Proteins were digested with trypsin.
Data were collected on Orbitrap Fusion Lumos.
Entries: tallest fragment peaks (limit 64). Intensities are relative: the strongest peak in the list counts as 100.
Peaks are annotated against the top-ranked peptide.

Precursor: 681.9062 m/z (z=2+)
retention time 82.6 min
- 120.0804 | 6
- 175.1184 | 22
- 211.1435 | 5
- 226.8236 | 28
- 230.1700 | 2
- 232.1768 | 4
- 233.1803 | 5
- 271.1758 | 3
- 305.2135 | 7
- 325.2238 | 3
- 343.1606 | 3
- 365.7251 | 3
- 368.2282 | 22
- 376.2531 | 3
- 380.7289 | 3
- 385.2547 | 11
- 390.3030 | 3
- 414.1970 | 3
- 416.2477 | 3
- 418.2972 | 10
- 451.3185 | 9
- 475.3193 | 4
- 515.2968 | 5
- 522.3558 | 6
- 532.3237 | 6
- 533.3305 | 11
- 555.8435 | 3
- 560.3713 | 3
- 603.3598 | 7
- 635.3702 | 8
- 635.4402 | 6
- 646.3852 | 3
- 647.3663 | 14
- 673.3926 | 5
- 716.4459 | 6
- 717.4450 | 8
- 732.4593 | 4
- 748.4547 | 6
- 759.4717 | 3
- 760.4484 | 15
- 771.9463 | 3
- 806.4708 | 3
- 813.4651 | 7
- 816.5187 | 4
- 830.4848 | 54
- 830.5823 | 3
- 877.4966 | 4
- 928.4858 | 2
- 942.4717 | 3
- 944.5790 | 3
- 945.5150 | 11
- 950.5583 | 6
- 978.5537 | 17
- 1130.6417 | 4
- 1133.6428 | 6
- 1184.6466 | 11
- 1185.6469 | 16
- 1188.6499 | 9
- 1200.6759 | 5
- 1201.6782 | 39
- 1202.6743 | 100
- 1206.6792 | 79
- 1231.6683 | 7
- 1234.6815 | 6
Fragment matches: imm. F at 120.08, y1 at 175.12, y2-NH3 at 271.18, whole tag at 305.21, internal DNL at 343.16, y3-NH3 at 368.23, y3 at 385.25, a1 at 390.30, internal DNLA at 414.20, b1 at 418.30, y4-NH3 at 515.30, y4 at 532.32, y5 at 603.36, b3 at 647.37, precursor-NH3²⁺ at 673.39, y6 at 716.45, a4 at 732.46, b4 at 760.45, y7 at 830.48, y8-NH3 at 928.49, y8 at 945.52, a6 at 950.56, b6 at 978.55
Best hit: (+304.21)-LDNLAFPLR [0.99]
Molecular formula: C57[13C]7H104N14[15N]2O16
Error: -1.0 ppm
Explained intensity: 36%
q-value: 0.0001
Precursor neutral mass: 1361.798 Da
Stretches of unproven order: P7-L8